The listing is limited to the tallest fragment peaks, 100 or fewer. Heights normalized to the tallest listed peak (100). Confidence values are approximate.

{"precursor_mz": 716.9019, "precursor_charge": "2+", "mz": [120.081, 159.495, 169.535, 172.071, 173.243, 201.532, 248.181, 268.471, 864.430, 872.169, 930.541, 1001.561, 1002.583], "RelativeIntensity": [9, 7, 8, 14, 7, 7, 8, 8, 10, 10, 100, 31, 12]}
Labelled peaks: y(8) (930.541), y(9) +A (1001.561), b(2) +GN (172.071), imm F (120.081)
Assignment: GNLFAPVIDAFLR (90%)
Formula: C68H105N17O17; Precursor mass error: +1.3 ppm; Intensity explained: 67%; Bond coverage: 3 of 12; Source protein: Serine/threonine-protein phosphatase 4 regulatory subunit 3 isoform X1 (LOC113499109, A0A7E5W3S9); Species: Trichoplusia ni; Order not shown by the fragments: G1-N2, L3-F4, P6-R13

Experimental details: Species listed for the study: Spodoptera frugiperda and Trichoplusia ni. Conditions of this sample: strain: High Five; material: cells; extract: tryptic peptides, high pH reversed-phase prefractionated; method: MaxQuant Andromeda peak list, HCD FTMS. Proteins were digested with trypsin. Note that fragments of known charge are reported as if singly charged.